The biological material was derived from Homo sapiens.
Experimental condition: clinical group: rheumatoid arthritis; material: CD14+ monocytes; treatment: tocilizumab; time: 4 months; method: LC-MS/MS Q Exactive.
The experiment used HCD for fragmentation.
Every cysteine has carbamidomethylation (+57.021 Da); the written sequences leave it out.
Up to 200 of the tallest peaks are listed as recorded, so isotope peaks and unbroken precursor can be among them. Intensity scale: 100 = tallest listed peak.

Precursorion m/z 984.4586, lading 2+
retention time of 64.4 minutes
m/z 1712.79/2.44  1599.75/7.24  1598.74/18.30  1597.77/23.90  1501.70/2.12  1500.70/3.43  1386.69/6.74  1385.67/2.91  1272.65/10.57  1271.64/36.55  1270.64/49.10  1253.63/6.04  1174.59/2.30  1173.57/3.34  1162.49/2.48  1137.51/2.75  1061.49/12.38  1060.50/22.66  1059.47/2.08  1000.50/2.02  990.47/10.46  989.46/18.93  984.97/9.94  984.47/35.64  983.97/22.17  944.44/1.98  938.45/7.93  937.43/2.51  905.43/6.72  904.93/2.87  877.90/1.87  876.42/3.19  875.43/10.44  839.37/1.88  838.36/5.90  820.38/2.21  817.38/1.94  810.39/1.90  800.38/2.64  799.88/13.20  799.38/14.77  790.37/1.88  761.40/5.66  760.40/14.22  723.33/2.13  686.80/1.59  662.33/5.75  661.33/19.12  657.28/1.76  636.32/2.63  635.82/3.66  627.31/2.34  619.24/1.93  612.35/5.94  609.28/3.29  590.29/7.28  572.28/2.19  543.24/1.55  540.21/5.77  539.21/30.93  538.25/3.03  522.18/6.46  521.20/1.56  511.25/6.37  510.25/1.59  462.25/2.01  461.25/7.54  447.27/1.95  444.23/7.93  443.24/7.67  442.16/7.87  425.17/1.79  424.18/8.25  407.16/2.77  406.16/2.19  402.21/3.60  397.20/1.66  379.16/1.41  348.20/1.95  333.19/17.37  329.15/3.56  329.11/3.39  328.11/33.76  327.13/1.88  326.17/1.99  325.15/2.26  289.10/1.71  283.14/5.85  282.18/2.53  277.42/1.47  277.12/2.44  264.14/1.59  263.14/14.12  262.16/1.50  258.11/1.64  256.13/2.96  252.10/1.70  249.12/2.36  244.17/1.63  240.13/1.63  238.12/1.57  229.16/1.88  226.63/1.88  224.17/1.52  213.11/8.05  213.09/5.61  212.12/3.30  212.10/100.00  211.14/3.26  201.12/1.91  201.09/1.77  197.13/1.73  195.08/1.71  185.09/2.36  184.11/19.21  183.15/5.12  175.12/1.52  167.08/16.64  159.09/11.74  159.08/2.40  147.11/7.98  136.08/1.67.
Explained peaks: y1 (147.11), y2 (333.19), y3 (461.25), y4 (590.29), y5 (661.33), y6 (760.40), y7 (875.43), y8 (989.46), y9 (1060.50), y11 (1270.64), y11++ (635.82), y12 (1385.67), y13 (1500.70), y14 (1597.77), y14++ (799.38), y16++ (904.93), b2 (159.08), b3 (256.13), y3-H2O (443.24), y3-NH3 (444.23), y4-H2O (572.28), y11-NH3 (1253.63), y11-NH3++ (627.31), y14-H2O++ (790.37), b3-H2O (238.12), internal-PLA (282.18), internal-APN (283.14), internal-DPL (326.17), internal-NPD (327.13), internal-PDD (328.11), internal-NDV (329.15), internal-DPLA (397.20), internal-PNPD (424.18), internal-NPDD (442.16), internal-PLAND (511.25), internal-PDDPL (538.25), internal-PNPDD (539.21), internal-PDDPLA (609.28), W immonium (159.09), y3 M+1 (462.25), internal-PNPDD M+1 (540.21), y11++ M+1 (636.32), y5 M+1 (662.33), y6 M+1 (761.40), y14++ M+1 (799.88), y14++ M+2 (800.38), y7 M+1 (876.42), y16++ M+1 (905.43), y8 M+1 (990.47), y9 M+1 (1061.49), y11 M+1 (1271.64), y11 M+2 (1272.65), y13 M+1 (1501.70)
Top hit: SAPNPDDPLANDVAEQWK picked at isotope +1 (90%)
Calculated mass: 1965.9068 Da; Backbone bonds with an ion: 15 of 17; Source protein: Ubiquitin-conjugating enzyme E2 N (UBE2N, P61088); Organism: Homo sapiens; Order not shown by the fragments: S1-A2, P8-L9